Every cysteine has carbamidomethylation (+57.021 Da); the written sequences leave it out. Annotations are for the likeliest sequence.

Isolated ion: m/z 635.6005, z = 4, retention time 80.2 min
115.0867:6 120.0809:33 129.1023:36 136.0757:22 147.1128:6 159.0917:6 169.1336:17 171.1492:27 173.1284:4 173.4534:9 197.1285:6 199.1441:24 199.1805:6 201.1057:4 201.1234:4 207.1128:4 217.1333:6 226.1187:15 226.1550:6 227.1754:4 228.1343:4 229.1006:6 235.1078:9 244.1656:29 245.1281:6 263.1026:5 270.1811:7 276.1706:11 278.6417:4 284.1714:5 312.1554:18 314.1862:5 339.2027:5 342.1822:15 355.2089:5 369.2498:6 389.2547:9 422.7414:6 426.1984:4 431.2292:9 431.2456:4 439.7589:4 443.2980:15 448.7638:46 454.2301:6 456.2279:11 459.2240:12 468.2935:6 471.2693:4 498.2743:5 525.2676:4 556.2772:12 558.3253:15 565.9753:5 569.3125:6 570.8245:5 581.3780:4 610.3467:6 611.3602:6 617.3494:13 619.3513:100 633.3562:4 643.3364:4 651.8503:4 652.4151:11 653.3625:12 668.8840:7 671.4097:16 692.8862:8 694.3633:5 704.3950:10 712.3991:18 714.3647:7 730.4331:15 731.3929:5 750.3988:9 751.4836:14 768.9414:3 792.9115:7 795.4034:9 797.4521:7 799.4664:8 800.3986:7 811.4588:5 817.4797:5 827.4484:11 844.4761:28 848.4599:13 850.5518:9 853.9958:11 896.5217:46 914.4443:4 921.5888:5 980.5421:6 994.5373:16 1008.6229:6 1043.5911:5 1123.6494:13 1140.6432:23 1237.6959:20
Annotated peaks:
y1+ +K 147.1128
y2+ +P 244.1656
y4+ +AK 443.2980
y5+ +D 558.3253
y6+ +I 671.4097
y7+ +Q 799.4664
y8+ +P 896.5217
y8++ 448.7638
y9+ +F 1043.5911
y10+ +P 1140.6432
y10++ 570.8245
y11+ +P 1237.6959
y11++ 619.3513
y12++ +F 692.8862
y13++ +D 750.3988
y15++ +PV 848.4599
y15+++ 565.9753
b2+ +FK 276.1706
b3+ +L 389.2547
b5+ +PM 617.3494
b6+ +L 730.4331
b7+ +N 844.4761
b7++ 422.7414
b8++ +P 471.2693
b11++ +VDF 651.8503
y1-H2O+ 129.1023
y2-H2O+ 226.1550
y8-H2O++ 439.7589
y11-H2O++ 610.3467
b4-H2O+ 468.2935
b7-NH3+ 827.4484
b10-H2O++ 569.3125
b11-NH3++ 643.3364
internal PV-CO 169.1336
internal PV 197.1285
internal PM-CO 201.1057
internal FP-CO 217.1333
internal PQ 226.1187
internal LN 228.1343
internal PM 229.1006
internal DF-CO 235.1078
internal FP 245.1281
internal DF 263.1026
internal PVD 312.1554
internal PQI 339.2027
internal LPM 342.1822
internal NPVD 426.1984
internal PQID 454.2301
internal PMLN 456.2279
internal PVDF 459.2240
internal PQIDA 525.2676
internal PVDFP 556.2772
internal PQIDAK 653.3625
imm(F) 120.0809
Proposed peptide: FKLPMLNPVDFPPFPQIDAKPK (prob. 0.99)
Monoisotopic mass: 2538.3709 Da
Explained intensity: 67%
Bonds covered: 18 of 21
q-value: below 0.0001
Source protein: Beta sliding clamp (dnaN, A0AA86AKS2)

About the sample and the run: The study covers Sulfurospirillum multivorans and Sulfurospirillum cavolei NBRC 109482. The sample: material: cells; extract: crude extract, short SDS gel cleanup. The protein sample was treated with trypsin for digestion. Instrument: Orbitrap Fusion, HCD.